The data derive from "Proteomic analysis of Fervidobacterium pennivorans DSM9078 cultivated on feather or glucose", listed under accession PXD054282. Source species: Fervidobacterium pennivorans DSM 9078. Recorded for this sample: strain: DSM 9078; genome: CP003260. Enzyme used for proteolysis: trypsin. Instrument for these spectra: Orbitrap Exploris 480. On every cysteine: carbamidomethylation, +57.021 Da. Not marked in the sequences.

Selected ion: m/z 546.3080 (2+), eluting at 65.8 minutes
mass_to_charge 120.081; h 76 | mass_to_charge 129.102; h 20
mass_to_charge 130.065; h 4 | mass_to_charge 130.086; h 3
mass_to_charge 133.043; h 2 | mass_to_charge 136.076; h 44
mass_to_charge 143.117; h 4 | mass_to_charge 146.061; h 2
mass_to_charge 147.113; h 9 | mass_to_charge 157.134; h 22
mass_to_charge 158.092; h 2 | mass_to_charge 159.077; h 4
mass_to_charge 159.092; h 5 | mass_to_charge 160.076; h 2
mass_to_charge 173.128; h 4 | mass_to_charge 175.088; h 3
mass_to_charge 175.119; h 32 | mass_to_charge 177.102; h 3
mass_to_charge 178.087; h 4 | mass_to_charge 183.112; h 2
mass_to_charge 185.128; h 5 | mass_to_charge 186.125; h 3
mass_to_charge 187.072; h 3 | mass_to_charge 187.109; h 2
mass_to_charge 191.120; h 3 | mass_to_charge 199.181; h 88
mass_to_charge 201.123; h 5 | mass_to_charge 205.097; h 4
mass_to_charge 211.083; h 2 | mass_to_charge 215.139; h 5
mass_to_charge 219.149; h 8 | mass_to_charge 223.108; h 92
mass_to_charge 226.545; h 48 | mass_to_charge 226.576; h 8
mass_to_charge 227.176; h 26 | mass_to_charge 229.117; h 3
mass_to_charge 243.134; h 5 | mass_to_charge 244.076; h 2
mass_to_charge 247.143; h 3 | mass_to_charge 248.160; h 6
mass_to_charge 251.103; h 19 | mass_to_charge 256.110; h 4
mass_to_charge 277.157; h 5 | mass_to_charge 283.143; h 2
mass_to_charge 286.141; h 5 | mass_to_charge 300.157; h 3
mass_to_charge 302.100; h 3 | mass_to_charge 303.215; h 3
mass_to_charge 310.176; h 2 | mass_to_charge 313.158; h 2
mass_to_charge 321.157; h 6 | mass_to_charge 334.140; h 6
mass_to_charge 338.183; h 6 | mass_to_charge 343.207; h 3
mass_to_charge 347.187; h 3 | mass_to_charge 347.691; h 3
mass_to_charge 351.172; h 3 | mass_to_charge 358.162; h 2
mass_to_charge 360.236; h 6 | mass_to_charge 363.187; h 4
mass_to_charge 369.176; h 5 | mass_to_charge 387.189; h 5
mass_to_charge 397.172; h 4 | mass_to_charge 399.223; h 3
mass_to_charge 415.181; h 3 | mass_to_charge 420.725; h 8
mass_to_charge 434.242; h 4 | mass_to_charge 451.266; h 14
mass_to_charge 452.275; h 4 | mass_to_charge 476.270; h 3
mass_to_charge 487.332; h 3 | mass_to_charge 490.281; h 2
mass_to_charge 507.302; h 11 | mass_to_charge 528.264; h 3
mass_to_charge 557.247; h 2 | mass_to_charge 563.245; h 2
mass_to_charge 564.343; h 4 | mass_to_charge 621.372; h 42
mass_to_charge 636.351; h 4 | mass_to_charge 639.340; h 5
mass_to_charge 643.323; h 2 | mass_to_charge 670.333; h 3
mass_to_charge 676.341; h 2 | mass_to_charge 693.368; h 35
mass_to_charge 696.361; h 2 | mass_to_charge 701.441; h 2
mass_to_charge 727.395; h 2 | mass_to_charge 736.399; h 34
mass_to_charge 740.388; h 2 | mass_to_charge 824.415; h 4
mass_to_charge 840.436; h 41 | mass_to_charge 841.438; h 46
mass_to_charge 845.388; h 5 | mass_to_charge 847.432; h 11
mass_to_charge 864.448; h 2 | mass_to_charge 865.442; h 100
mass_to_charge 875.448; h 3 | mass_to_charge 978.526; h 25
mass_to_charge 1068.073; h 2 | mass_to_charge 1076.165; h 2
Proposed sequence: LLEDGILYR
Confidence: 99%
Alternatives: none found
Calculated monoisotopic mass: 1090.6023 Da | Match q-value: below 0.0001 | Protein: Diguanylate cyclase (GGDEF) domain-containing protein (Ferpe_0784, H9UBK8) | Residues: 492-500 | Precursor neutral mass: 1090.601 Da
What each peak is:
y1 +R	175.119
y2 +Y	338.183
y3 +L	451.266
y5 +GI	621.372
y6 +D	736.399
y7 +E	865.442
y8 +L	978.526
b2 +LL	227.176
b5 +EDG	528.264
y1-NH3	158.092
y2-NH3	321.157
y3-NH3	434.242
y7-H2O	847.432
a2	199.181
internal DGI	286.141
internal EDG	302.100
internal LED	358.162
internal DGIL	399.223
internal LEDG	415.181
Imm-Y	136.076
Looks chimeric with: GFSHQLVNIYLDTK (3+, m/z 545.62): y1 147.113, b2 205.097, y2 248.160, y3 363.187, y4 476.270, b5 557.247, y5 639.340, b6 670.333